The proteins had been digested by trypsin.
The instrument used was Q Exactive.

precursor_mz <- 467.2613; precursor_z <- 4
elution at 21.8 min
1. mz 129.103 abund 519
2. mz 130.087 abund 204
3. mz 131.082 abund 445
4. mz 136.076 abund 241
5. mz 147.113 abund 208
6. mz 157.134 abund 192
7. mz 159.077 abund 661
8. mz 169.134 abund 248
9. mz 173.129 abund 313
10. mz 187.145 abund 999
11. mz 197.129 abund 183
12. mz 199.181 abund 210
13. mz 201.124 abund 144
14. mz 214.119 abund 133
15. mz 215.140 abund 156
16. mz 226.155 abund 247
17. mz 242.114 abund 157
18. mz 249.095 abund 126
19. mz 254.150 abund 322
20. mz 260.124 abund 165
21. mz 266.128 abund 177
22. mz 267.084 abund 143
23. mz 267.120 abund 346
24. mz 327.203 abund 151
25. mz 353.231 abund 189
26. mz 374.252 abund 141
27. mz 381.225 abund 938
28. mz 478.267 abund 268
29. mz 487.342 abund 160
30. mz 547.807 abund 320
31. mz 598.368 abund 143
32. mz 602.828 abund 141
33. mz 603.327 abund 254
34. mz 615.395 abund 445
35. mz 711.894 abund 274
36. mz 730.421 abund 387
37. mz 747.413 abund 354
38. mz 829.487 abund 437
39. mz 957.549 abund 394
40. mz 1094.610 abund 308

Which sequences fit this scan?
TGTIASLQHQVDQLRAK
Match confidence: very strong
Close rivals: -

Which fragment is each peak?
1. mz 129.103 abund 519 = y1-H2O
2. mz 130.087 abund 204 = y1-NH3
3. mz 131.082 abund 445 = a2
4. mz 136.076 abund 241 = n/a
5. mz 147.113 abund 208 = y1
6. mz 157.134 abund 192 = n/a
7. mz 159.077 abund 661 = b2
8. mz 169.134 abund 248 = n/a
9. mz 173.129 abund 313 = n/a
10. mz 187.145 abund 999 = TI-CO internal
11. mz 197.129 abund 183 = TI-H2O internal
12. mz 199.181 abund 210 = n/a
13. mz 201.124 abund 144 = y2-NH3
14. mz 214.119 abund 133 = n/a
15. mz 215.140 abund 156 = TI internal
16. mz 226.155 abund 247 = n/a
17. mz 242.114 abund 157 = b3-H2O
18. mz 249.095 abund 126 = n/a
19. mz 254.150 abund 322 = n/a
20. mz 260.124 abund 165 = b3
21. mz 266.128 abund 177 = n/a
22. mz 267.084 abund 143 = n/a
23. mz 267.120 abund 346 = n/a
24. mz 327.203 abund 151 = n/a
25. mz 353.231 abund 189 = n/a
26. mz 374.252 abund 141 = y3
27. mz 381.225 abund 938 = n/a
28. mz 478.267 abund 268 = n/a
29. mz 487.342 abund 160 = n/a
30. mz 547.807 abund 320 = y9(2+)
31. mz 598.368 abund 143 = y5-NH3
32. mz 602.828 abund 141 = y10-H2O(2+)
33. mz 603.327 abund 254 = y10-NH3(2+)
34. mz 615.395 abund 445 = y5
35. mz 711.894 abund 274 = y12(2+)
36. mz 730.421 abund 387 = y6
37. mz 747.413 abund 354 = y13(2+)
38. mz 829.487 abund 437 = y7
39. mz 957.549 abund 394 = y8
40. mz 1094.610 abund 308 = y9

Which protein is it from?
Putative Murein lipoprotein (Modular protein) (NITMOv2_2049, A0A0K2GBY7), residues 83 to 99.

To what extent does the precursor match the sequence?
Calc. m/z 467.2603, error +2.2 ppm.

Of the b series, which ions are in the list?
b2 and b3.